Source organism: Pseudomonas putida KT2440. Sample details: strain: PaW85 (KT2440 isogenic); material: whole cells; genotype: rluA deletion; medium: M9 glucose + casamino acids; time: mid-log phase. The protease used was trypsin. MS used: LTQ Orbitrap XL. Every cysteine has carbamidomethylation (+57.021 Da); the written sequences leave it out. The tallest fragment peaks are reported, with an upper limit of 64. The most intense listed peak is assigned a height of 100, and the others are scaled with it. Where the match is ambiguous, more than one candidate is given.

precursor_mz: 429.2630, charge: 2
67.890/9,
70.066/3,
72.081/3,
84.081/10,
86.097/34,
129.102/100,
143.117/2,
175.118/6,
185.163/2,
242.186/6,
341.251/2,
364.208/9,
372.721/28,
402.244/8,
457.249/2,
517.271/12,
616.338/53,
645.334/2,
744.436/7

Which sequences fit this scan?
* IKVDQVR (0.95)
* LKVDQVR (0.05)
The I/L forms fit the peaks equally well.

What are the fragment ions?
175.118 -> y1, 402.244 -> y3, 517.271 -> y4, 616.338 -> y5, 744.436 -> y6, 372.721 -> y6 2+, 242.186 -> b2, 341.251 -> b3, 364.208 -> y6-NH3 2+, 72.081 -> V immonium, 84.081 -> K-NH3 immonium, 86.097 -> L/I immonium

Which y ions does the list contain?
y1, y3, y4, y5 and y6.

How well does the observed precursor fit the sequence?
theoretical_mz=429.2638; error=-1.9 ppm.